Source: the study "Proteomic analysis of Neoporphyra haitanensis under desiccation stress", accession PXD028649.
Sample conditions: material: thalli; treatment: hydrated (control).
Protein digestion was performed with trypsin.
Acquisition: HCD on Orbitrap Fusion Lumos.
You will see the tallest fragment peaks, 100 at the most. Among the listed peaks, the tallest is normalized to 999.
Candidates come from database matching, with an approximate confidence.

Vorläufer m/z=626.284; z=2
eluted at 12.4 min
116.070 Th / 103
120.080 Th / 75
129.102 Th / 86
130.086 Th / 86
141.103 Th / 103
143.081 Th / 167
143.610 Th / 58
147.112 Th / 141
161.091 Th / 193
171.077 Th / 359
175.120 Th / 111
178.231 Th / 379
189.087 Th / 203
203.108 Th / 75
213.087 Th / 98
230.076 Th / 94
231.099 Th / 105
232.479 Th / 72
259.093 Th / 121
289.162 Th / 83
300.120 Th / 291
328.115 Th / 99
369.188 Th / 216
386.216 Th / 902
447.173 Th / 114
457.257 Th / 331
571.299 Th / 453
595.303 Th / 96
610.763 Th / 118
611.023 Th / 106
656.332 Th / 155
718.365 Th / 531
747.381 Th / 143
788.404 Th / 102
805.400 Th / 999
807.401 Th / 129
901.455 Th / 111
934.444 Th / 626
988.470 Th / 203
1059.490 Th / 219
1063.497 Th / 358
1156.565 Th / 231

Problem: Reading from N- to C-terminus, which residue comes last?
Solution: Arginine (R).

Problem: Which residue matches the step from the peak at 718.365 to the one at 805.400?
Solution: A residue mass of 87.032, that of serine (S), matches the observed gap of 87.035.

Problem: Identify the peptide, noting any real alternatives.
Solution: STEESFNAPGGR
Reliability: 0.99

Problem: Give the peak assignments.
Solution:
805.40  y8
386.22  y4
934.44  y9
718.37  y7
571.30  y6
171.08  b2-H2O
1063.50  y10
457.26  y5
300.12  b3-H2O
369.19  y4-NH3
189.09  b2
161.09  a2
259.09  internal EE
447.17  b4
175.12  y1
231.10  internal TE
213.09  internal TE-H2O
289.16  y3
120.08  imm F

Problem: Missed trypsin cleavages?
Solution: None present.